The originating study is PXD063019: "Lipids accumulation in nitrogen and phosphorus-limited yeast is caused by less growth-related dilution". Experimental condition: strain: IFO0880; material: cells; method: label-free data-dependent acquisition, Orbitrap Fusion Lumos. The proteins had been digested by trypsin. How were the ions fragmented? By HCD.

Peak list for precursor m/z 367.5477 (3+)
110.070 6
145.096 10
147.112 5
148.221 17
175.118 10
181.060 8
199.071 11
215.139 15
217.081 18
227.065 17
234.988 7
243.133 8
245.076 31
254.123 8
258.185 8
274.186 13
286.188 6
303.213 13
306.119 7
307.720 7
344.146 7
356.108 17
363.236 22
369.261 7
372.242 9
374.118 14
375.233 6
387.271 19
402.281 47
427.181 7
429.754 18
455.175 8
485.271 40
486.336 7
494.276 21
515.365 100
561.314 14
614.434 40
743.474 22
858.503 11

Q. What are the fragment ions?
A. y1 +K at 147.11 | y2 +R at 303.21 | y3 +V at 402.28 | y4 +L at 515.37 | y4²⁺ at 258.19 | y5 +V at 614.43 | y5²⁺ at 307.72 | y6 +E at 743.47 | y6²⁺ at 372.24 | y7 +D at 858.50 | y7²⁺ at 429.75 | y8²⁺ +E at 494.28 | b2 +IE at 243.13 | y2-NH3 at 286.19 | y6-H2O²⁺ at 363.24 | y8-H2O²⁺ at 485.27 | a2 at 215.14 | int. ED-CO at 217.08 | int. ED-H2O at 227.07 | int. ED at 245.08 | int. DEV at 344.15 | int. EDE-H2O at 356.11 | int. LVR at 369.26 | int. EDE at 374.12

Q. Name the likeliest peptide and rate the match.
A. IEDEVLVRK - 0.99

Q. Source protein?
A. RHTO0S28e00474g1_1 (RHTO0S_28e00474g, A0A061BR97, Rhodotorula toruloides), residues 502 to 510; the same sequence is also encoded elsewhere (other genes: 2).

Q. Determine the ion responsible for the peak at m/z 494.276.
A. The peak at m/z 494.276 is assigned to y8²⁺, which represents the last 8 residues (EDEVLVRK), charge 2+.

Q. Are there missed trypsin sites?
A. 1; cleavage was missed after R8.